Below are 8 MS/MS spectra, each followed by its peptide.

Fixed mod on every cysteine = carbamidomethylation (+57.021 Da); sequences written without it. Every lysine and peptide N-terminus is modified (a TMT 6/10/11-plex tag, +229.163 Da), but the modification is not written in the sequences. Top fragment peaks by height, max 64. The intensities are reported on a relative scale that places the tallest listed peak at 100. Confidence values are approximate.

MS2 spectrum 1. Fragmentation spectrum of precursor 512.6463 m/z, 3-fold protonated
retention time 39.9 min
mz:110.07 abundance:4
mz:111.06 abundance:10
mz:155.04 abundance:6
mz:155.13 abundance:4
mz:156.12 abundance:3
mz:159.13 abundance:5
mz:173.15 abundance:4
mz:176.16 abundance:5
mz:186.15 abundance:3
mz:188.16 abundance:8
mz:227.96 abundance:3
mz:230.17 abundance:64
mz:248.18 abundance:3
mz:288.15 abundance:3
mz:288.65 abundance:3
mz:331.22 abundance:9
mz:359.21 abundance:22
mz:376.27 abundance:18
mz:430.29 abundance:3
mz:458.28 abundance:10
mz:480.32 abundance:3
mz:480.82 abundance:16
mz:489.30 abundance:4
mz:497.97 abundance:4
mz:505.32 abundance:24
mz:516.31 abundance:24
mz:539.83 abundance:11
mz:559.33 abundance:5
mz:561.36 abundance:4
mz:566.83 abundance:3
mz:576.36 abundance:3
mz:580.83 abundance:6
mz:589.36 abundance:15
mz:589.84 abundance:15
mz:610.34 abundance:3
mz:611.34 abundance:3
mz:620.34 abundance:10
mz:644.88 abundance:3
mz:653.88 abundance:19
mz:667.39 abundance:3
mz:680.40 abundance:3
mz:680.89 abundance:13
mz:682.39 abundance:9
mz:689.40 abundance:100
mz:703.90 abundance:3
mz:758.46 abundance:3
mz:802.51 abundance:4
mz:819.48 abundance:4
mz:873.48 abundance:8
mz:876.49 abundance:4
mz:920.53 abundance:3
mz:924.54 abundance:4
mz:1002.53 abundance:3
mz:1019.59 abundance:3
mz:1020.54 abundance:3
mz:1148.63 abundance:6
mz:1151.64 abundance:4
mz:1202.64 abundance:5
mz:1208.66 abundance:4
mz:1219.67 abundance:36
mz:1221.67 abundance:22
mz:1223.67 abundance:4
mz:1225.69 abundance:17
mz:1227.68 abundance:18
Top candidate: EVTKDEK, firm
Modified residues: only the fixed ones
Matched intensity: 35%
Cleavages seen: 6 of 6
Fragment ions: 230.17 (intact tag) | 331.22 (a1) | 359.21 (b1) | 376.27 (y1) | 430.29 (a2) | 458.28 (b2) | 489.30 (y4^2+) | 505.32 (y2) | 516.31 (b5^2+) | 539.83 (y5^2+) | 559.33 (b3) | 580.83 (b6^2+) | 589.36 (y6^2+) | 620.34 (y3)

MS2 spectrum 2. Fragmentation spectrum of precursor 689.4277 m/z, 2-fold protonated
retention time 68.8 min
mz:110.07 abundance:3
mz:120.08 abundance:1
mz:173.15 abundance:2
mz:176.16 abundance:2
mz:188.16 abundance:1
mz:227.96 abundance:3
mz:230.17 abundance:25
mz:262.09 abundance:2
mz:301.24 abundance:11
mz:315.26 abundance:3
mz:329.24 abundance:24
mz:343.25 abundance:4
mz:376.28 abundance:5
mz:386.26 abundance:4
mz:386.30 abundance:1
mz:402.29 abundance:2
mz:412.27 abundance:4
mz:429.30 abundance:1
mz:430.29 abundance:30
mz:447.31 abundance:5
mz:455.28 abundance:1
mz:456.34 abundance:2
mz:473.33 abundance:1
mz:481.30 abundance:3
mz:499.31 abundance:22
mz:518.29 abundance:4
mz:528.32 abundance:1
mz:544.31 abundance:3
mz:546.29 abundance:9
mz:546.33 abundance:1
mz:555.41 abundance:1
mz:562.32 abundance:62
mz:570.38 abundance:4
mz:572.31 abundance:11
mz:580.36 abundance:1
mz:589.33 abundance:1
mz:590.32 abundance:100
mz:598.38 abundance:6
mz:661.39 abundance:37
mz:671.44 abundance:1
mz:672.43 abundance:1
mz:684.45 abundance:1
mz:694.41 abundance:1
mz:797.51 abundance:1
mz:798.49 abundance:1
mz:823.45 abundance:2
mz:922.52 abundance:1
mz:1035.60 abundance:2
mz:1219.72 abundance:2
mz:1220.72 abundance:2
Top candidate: ILVENGFK, good
Modified residues: only the fixed ones
Matched intensity: 12%
Cleavages seen: 6 of 7
Fragment ions: 120.08 (imm(F)) | 230.17 (intact tag) | 315.26 (a1) | 343.25 (b1) | 376.28 (y1) | 456.34 (b2) | 555.41 (b3) | 580.36 (y3) | 684.45 (b4) | 694.41 (y4) | 798.49 (b5) | 823.45 (y5) | 922.52 (y6) | 1035.60 (y7)

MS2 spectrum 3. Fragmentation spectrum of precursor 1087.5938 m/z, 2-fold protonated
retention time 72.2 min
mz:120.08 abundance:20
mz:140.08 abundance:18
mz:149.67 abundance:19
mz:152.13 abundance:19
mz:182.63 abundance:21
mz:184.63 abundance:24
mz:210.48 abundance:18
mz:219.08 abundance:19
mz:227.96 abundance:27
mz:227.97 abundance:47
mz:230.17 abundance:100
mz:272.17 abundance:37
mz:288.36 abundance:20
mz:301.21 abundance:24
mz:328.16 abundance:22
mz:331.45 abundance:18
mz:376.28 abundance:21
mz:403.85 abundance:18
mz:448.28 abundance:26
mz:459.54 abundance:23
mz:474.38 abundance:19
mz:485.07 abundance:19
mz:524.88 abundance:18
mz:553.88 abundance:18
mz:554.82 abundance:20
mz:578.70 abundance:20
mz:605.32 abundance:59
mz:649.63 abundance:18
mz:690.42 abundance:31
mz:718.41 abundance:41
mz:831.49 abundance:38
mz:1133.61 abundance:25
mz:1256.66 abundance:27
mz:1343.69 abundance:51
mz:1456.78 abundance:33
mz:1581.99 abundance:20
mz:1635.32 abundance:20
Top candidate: FNNLLSSGAVTVTGPSQPR, good
Modified residues: only the fixed ones
Matched intensity: 45%
Cleavages seen: 6 of 18
Fragment ions: 120.08 (imm(F)) | 230.17 (intact tag) | 272.17 (y2) | 605.32 (b3) | 690.42 (a4) | 718.41 (b4) | 831.49 (b5) | 1133.61 (b9) | 1256.66 (y13) | 1343.69 (y14) | 1456.78 (y15)

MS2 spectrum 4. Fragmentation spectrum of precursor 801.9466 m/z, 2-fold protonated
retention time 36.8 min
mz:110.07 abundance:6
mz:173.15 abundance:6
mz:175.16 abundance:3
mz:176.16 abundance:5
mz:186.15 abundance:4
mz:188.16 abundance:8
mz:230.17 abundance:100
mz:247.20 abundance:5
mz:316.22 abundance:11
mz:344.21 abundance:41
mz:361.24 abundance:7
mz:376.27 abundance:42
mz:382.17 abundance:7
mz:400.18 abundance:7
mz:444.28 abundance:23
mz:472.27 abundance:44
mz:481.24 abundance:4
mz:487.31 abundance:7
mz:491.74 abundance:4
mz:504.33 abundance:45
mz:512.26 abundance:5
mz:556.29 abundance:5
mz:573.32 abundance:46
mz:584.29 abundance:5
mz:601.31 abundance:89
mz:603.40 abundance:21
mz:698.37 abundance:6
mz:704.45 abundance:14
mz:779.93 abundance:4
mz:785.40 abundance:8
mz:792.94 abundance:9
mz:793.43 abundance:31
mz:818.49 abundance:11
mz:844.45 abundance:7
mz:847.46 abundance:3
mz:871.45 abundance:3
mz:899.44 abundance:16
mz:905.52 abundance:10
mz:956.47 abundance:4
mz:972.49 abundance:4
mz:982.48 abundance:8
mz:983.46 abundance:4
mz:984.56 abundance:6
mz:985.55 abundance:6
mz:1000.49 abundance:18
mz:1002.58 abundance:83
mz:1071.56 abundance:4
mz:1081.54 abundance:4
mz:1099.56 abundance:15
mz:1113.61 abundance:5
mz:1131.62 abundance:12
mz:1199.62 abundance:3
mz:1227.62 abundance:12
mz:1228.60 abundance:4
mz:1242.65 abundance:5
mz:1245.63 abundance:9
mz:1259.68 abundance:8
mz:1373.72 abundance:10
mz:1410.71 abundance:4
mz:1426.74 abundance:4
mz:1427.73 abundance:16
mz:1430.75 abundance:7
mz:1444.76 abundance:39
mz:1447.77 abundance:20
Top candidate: NQEPSNTVQK, firm
Modified residues: only the fixed ones
Matched intensity: 80%
Cleavages seen: 9 of 9
Fragment ions: 230.17 (intact tag) | 316.22 (a1) | 344.21 (b1) | 376.27 (y1) | 400.18 (internal PSNT) | 444.28 (a2) | 472.27 (b2) | 487.31 (y2-17) | 504.33 (y2) | 573.32 (a3) | 584.29 (b3-17) | 601.31 (b3) | 603.40 (y3) | 698.37 (b4) | 704.45 (y4) | 785.40 (b5) | 792.94 (p-18^2+) | 793.43 (p-17^2+) | 818.49 (y5) | 871.45 (a6) | 899.44 (b6) | 905.52 (y6) | 972.49 (a7) | 982.48 (b7-18) | 983.46 (b7-17) | 984.56 (y7-18) | 985.55 (y7-17) | 1000.49 (b7) | 1002.58 (y7) | 1071.56 (a8) | 1081.54 (b8-18) | 1099.56 (b8) | 1113.61 (y8-18) | 1131.62 (y8) | 1199.62 (a9) | 1227.62 (b9) | 1242.65 (y9-17) | 1259.68 (y9)

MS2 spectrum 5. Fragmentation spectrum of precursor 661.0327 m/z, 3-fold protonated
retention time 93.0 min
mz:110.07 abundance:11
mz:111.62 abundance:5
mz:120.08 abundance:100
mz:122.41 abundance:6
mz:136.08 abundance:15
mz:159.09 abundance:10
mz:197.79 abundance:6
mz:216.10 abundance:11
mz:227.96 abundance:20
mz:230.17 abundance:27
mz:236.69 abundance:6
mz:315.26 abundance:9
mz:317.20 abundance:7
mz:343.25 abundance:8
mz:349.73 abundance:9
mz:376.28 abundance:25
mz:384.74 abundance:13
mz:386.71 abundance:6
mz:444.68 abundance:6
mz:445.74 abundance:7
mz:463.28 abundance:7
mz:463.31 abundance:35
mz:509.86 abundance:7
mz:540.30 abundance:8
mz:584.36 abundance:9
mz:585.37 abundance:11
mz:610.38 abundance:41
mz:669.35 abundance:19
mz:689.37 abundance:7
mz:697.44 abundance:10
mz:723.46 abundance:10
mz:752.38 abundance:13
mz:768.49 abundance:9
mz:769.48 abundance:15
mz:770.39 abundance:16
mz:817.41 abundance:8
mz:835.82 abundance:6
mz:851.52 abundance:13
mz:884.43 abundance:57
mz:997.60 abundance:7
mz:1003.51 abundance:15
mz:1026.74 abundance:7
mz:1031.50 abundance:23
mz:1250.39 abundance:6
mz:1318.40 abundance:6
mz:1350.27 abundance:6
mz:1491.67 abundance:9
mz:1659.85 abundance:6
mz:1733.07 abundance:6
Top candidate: FYETNFVQIFSK, firm
Modified residues: only the fixed ones
Matched intensity: 61%
Cleavages seen: 10 of 11
Fragment ions: 120.08 (imm(F)) | 136.08 (imm(Y)) | 216.10 (internal TN) | 230.17 (intact tag) | 376.28 (y1) | 463.31 (y2) | 540.30 (b2) | 610.38 (y3) | 669.35 (b3) | 723.46 (y4) | 752.38 (b4-18) | 770.39 (b4) | 851.52 (y5) | 884.43 (b5) | 1003.51 (a6) | 1031.50 (b6)

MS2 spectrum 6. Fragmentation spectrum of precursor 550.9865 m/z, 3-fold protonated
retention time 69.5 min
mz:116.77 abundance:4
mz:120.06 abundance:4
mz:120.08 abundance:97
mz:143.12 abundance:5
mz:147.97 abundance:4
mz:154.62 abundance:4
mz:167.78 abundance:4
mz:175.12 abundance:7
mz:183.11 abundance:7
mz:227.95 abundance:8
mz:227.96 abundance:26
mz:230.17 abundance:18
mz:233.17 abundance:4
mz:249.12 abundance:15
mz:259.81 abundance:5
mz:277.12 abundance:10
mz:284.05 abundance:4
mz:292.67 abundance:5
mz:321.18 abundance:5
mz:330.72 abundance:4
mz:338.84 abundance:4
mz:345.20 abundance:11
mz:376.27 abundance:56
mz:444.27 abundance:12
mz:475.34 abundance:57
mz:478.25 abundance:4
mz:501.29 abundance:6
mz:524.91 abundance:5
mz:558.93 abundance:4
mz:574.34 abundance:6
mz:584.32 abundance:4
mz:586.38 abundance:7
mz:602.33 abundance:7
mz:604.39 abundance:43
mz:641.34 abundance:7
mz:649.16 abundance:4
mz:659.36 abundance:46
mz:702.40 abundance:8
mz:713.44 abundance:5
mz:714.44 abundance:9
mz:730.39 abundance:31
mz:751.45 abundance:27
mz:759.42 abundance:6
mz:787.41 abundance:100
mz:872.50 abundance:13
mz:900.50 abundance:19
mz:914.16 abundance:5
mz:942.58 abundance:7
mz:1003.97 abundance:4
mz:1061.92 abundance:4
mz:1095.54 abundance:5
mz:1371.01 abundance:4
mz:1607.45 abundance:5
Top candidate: DVGTGAGLFEVK, firm
Modified residues: only the fixed ones
Matched intensity: 78%
Cleavages seen: 11 of 11
Fragment ions: 120.08 (imm(F)) | 230.17 (intact tag) | 249.12 (internal FE-28) | 277.12 (internal FE) | 345.20 (b1) | 376.27 (y1) | 444.27 (b2) | 475.34 (y2) | 501.29 (b3) | 574.34 (a4) | 584.32 (b4-18) | 586.38 (y3-18) | 602.33 (b4) | 604.39 (y3) | 641.34 (b5-18) | 659.36 (b5) | 702.40 (a6) | 730.39 (b6) | 751.45 (y4) | 759.42 (a7) | 787.41 (b7) | 872.50 (a8) | 900.50 (b8)

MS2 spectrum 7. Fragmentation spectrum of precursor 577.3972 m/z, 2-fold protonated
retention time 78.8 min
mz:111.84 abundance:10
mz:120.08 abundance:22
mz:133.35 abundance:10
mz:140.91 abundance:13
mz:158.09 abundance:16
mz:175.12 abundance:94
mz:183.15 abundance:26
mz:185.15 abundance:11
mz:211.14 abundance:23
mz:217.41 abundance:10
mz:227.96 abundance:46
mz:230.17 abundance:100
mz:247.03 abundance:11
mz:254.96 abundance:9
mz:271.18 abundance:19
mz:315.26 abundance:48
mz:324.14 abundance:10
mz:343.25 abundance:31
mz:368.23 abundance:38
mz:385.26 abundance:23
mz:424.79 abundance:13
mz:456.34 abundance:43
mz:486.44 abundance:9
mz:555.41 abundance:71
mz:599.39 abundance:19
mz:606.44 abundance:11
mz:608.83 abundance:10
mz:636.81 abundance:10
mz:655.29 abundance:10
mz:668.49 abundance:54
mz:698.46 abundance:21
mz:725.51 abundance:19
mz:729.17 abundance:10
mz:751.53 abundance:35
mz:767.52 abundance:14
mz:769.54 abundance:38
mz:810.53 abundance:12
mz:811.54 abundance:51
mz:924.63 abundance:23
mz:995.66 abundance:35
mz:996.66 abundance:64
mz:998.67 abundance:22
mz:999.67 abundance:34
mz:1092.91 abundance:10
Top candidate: ILVLTPLR, firm
Modified residues: only the fixed ones
Matched intensity: 62%
Cleavages seen: 6 of 7
Fragment ions: 158.09 (y1-17) | 175.12 (y1) | 183.15 (internal PL-28) | 211.14 (internal PL) | 230.17 (intact tag) | 271.18 (y2-17) | 315.26 (a1) | 343.25 (b1) | 368.23 (y3-17) | 385.26 (y3) | 456.34 (b2) | 555.41 (b3) | 599.39 (y5) | 668.49 (b4) | 698.46 (y6) | 751.53 (b5-18) | 769.54 (b5) | 811.54 (y7)

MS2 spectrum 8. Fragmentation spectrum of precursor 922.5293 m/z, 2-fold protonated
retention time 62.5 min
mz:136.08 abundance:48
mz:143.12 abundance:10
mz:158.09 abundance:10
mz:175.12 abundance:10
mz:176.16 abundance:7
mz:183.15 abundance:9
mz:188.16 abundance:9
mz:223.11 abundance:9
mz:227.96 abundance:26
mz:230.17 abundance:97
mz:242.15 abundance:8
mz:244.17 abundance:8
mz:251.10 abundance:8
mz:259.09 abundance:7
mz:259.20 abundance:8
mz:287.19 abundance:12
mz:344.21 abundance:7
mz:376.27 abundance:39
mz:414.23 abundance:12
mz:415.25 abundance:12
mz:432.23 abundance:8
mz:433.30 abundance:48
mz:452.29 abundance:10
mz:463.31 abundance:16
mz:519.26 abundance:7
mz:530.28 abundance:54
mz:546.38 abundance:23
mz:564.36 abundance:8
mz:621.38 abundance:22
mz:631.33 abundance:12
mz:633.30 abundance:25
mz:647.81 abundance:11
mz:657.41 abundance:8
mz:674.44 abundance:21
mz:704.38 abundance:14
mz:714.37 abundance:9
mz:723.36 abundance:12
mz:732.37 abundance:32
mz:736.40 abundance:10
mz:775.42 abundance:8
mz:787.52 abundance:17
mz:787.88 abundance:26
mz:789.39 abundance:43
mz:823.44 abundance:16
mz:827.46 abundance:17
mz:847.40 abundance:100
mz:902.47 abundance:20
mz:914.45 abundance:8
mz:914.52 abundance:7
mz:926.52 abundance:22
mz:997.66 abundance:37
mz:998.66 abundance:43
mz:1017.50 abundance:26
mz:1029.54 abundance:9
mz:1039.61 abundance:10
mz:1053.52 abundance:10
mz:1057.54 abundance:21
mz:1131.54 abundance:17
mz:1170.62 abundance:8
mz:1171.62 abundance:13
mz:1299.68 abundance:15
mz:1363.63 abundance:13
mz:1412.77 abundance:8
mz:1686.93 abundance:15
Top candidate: GQDTTDPIIQIGK, firm
Modified residues: only the fixed ones
Matched intensity: 51%
Cleavages seen: 11 of 12
Fragment ions: 230.17 (intact tag) | 259.20 (a1) | 287.19 (b1) | 376.27 (y1) | 415.25 (b2) | 433.30 (y2) | 452.29 (internal PIIQ) | 530.28 (b3) | 546.38 (y3) | 631.33 (b4) | 657.41 (y4-17) | 674.44 (y4) | 704.38 (a5) | 732.37 (b5) | 787.52 (y5) | 847.40 (b6) | 997.66 (y7) | 998.66 (y7 isotope) | 1029.54 (a8) | 1057.54 (b8) | 1170.62 (b9) | 1412.77 (y11-17)

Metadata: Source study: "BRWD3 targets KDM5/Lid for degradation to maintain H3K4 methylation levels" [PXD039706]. Organism(s): Drosophila melanogaster. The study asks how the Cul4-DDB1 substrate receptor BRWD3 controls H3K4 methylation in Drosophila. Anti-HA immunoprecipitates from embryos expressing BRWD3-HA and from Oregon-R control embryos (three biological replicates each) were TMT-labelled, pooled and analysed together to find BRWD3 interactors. Sample conditions: material: embryos; time: 18-24 h after egg laying; extract: anti-HA immunoprecipitation; mixed conditions: BRWD3-HA IP and Oregon-R control IP, 3 replicates each. The protease here was trypsin. These are HCD spectra acquired on Orbitrap Fusion.